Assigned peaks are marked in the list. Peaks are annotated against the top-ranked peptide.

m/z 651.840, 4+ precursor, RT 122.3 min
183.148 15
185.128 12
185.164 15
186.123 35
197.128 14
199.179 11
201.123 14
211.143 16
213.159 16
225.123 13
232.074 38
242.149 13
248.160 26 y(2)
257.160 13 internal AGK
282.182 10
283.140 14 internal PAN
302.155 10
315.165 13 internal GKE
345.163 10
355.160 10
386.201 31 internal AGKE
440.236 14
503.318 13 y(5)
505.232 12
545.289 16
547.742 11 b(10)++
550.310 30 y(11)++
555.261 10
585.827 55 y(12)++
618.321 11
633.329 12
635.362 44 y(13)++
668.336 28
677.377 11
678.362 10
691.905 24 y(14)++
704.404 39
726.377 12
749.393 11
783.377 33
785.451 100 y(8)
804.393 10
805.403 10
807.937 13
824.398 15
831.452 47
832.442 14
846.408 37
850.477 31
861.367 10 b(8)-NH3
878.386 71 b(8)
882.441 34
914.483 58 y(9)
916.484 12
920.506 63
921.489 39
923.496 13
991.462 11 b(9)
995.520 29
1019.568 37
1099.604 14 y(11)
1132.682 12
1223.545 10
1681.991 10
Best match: SKEEAFDAICQLVAGKEPANVGVTK
P(correct): 0.90
Elemental formula: C113H186N30O38S; Intensity explained: 37%; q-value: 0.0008; Neutral mass: 2603.331 Da; Residues the ladder does not order: S1-A8, G15-K16, P18-N20, V21-V23, T24-K25
Probable co-eluting peptide: LQQELDDLLVDLDHQR (3+), giving 242.149 b(2), 440.236 y(3), 555.261 y(4), 783.377 y(6), 882.441 y(7), 995.520 y(8)

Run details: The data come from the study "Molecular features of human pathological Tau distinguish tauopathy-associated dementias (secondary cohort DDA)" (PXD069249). Origin (species): Homo sapiens. Conditions of this sample: material: brain tissue, Brodmann area 39; extract: sarkosyl-insoluble fraction; clinical group: progressive supranuclear palsy. Proteolysis: trypsin. Instrument used: Q Exactive HF. Fragmentation used: HCD.